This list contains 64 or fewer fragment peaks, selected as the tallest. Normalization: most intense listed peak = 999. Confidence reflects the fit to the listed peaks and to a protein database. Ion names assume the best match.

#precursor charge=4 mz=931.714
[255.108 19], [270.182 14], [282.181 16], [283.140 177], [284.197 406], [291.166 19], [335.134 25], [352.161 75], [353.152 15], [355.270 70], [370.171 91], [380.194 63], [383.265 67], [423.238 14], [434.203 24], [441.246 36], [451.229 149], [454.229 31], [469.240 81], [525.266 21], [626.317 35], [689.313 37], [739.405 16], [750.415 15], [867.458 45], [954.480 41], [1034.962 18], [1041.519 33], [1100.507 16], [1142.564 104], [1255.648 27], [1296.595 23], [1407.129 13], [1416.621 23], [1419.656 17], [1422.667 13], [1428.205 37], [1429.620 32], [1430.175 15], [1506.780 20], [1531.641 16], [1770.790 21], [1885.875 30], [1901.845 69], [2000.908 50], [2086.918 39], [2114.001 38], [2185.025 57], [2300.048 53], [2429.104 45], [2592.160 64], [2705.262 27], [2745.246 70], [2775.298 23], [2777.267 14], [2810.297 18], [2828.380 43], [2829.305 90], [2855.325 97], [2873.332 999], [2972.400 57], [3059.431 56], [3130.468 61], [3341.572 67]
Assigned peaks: [(291.166, "y3 +SGK"), (454.229, "y4 +Y"), (525.266, "y5 +A"), (626.317, "y6 +T"), (739.405, "y7 +L"), (867.458, "y9 +GA"), (954.480, "y10 +S"), (1041.519, "y11 +S"), (1142.564, "y12 +T"), (1255.648, "y13 +I"), (1901.845, "y19"), (2000.908, "y20 +V"), (2114.001, "y21 +L"), (2185.025, "y22 +A"), (2300.048, "y23 +D"), (2429.104, "y24 +E"), (2592.160, "y25 +Y"), (1296.595, "y25++"), (2705.262, "y26 +L"), (2873.332, "y28 +PA"), (2972.400, "y29 +V"), (3059.431, "y30 +S"), (3130.468, "y31 +A"), (3341.572, "y33 +PN"), (284.197, "b3 +VAI"), (383.265, "b4 +V"), (469.240, "y10-NH3++"), (2855.325, "y28-H2O"), (355.270, "a4"), (282.181, "int PAL"), (283.140, "int PNA"), (370.171, "int PNAS"), (689.313, "int PALYED")]
Assignment: VAIVPNASVPALYEDALVYETGSAITSSGALTAYSGK with a calcium ion in place of two protons (+37.947 Da) (unlocalised)
ID confidence: 90%

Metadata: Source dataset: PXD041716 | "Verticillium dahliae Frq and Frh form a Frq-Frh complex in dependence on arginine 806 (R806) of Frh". In terms of species, the sample is from Verticillium dahliae JR2. Experimental condition: strain: JR2; material: mycelium; medium: simulated xylem medium; time: 2 days; extract: GFP pull-down eluate. The sample was digested using trypsin. Data acquired on Q Exactive HF. Fragment peaks have been charge-reduced to 1+ wherever their charge could be determined.